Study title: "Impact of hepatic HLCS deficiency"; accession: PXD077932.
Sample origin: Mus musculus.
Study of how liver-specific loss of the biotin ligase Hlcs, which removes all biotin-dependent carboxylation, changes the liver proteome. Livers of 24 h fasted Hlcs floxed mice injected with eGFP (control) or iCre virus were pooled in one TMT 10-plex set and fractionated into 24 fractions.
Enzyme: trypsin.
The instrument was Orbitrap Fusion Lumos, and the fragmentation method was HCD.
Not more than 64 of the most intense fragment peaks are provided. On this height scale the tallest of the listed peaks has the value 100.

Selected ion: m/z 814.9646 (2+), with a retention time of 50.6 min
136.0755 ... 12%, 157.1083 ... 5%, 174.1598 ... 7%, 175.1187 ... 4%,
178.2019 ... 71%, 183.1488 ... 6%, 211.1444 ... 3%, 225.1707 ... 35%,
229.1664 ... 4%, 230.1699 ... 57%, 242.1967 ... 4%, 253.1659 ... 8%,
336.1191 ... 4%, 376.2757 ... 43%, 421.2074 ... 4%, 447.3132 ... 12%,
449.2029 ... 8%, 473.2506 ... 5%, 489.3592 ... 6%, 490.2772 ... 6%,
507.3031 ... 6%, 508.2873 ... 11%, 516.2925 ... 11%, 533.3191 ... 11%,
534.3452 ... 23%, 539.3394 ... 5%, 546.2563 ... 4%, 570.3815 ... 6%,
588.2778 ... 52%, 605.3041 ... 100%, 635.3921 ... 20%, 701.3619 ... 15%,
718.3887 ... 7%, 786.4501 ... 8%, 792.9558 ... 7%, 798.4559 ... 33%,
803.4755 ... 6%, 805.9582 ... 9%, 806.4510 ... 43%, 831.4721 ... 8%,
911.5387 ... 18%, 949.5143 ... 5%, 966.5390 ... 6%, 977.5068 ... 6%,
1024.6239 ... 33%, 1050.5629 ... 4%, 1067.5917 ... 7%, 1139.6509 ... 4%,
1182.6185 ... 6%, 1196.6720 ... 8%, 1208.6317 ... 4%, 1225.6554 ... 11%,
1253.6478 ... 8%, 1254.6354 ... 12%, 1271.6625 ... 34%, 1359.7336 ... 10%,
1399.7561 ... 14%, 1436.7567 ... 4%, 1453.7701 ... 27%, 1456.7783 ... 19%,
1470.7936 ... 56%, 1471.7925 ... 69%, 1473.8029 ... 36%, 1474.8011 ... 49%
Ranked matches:
1. RIYGDIIYTSAK[+229.1629] [99%]
Modifications: a TMT 6/10/11-plex tag on K12
Elemental formula: C72[13C]4H122N17[15N]O21
Calculated mass: 1627.9136 Da
Precursor mass error: +0.6 ppm
Intensity explained: 51%
Cleavages seen: 10 of 11
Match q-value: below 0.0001
Protein match: Succinate-semialdehyde dehydrogenase, mitochondrial (Aldh5a1, Q8BWF0)
Position in protein: 161-172
Organism: Mus musculus
Neutral mass: 1627.915 Da
Identified fragments: Y immonium = 136.0755, cleaved tag = 230.1699, a2 = 242.1967, b2-NH3 = 253.1659, int YGD = 336.1191, y1 = 376.2757, y2 = 447.3132, int IYGD = 449.2029, b4-NH3 = 473.2506, b4 = 490.2772, y3 = 534.3452, b5-NH3 = 588.2778, b5 = 605.3041, y4 = 635.3921, b6-NH3 = 701.3619, b6 = 718.3887, y5 = 798.4559, a7 = 803.4755, p-H2O²⁺ = 805.9582, p-NH3²⁺ = 806.4510, b7 = 831.4721, y6 = 911.5387, b8-NH3 = 977.5068, y7 = 1024.6239, y8 = 1139.6509, b10 = 1182.6185, y9 = 1196.6720, a11 = 1225.6554, b11 = 1253.6478, y10 = 1359.7336